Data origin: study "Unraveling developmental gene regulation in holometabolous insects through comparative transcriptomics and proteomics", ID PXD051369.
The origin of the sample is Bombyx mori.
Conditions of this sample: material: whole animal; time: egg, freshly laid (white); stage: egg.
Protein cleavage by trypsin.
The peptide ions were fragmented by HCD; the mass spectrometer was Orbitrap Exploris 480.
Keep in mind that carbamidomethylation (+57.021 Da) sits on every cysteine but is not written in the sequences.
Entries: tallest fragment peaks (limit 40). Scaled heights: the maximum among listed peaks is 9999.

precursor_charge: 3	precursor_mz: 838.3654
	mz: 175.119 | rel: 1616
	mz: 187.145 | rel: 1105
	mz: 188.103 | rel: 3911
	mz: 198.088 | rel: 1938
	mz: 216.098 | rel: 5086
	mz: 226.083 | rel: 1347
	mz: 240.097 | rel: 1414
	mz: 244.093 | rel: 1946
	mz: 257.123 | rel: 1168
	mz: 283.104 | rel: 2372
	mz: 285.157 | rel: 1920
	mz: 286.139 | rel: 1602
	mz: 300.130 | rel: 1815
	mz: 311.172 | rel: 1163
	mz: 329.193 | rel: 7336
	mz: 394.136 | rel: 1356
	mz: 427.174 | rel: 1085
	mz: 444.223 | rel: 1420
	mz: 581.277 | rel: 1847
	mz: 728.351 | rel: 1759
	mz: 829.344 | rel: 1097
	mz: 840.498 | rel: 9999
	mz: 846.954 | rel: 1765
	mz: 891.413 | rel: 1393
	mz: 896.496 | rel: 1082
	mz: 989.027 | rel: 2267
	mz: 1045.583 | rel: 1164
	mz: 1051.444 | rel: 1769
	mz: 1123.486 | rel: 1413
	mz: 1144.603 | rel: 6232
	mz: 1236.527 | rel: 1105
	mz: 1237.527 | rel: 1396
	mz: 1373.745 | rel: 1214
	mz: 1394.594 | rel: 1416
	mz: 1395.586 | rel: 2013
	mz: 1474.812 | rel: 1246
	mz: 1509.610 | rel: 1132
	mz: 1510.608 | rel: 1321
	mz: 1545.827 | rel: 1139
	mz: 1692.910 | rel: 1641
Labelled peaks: y1 +R (175.119) | y3 +GP (329.193) | y4 +D (444.223) | y5 +H (581.277) | y7 +YF (891.413) | y8 +C (1051.444) | y10 +NA (1236.527) | y12 +GT (1394.594) | y13 +D (1509.610) | b2 +NT (216.098) | b2-H2O (198.088) | b3-H2O (311.172) | a2 (188.103) | internal GLN (285.157) | internal LDG (286.139) | y10 13C (1237.527) | y12 13C (1395.586) | y13 13C (1510.608)
Possible sequences:
* NTLDGLNEFDGTNACYFHDGPR [0.99]
Chemical formula: C107H153N31O38S | Calculated mass: 2512.0714 Da | Explained intensity: 46% | From protein: 1,4-alpha-glucan branching enzyme (A0A8R2GAR6) | Species: Bombyx mori | Measured neutral mass: 2512.074 Da